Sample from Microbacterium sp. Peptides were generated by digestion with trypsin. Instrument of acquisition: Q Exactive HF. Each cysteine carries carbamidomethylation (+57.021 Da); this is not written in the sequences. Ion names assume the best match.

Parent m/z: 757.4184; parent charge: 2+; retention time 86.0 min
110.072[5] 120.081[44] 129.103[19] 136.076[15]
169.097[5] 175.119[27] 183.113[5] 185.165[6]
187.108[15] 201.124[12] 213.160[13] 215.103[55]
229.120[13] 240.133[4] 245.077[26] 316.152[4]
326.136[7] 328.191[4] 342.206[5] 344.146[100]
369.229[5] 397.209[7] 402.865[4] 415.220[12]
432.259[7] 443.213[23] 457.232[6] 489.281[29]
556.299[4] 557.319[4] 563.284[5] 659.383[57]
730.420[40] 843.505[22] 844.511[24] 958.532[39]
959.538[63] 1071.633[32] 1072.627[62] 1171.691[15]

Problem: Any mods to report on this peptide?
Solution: Nope.

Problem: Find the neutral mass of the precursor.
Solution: First m/z − 1.00728, then × 2: 1512.822 Da.

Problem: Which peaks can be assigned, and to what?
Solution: y1 at 175.119, y4 at 432.259, y5 at 489.281, y7 at 659.383, y8 at 730.420, y9 at 843.505, y10 at 958.532, b2 at 215.103, b3 at 344.146, b4 at 443.213, b5 at 556.299, b3-H2O at 326.136, a2 at 187.108, a3 at 316.152, a4 at 415.220, internal-VI-CO at 185.165, internal-EV-CO at 201.124, internal-VI at 213.160, internal-EV at 229.120, internal-DE at 245.077, internal-DEVI at 457.232

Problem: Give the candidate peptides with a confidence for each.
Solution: VDEVIDLAGIGSVAR
Chance of being right: 99%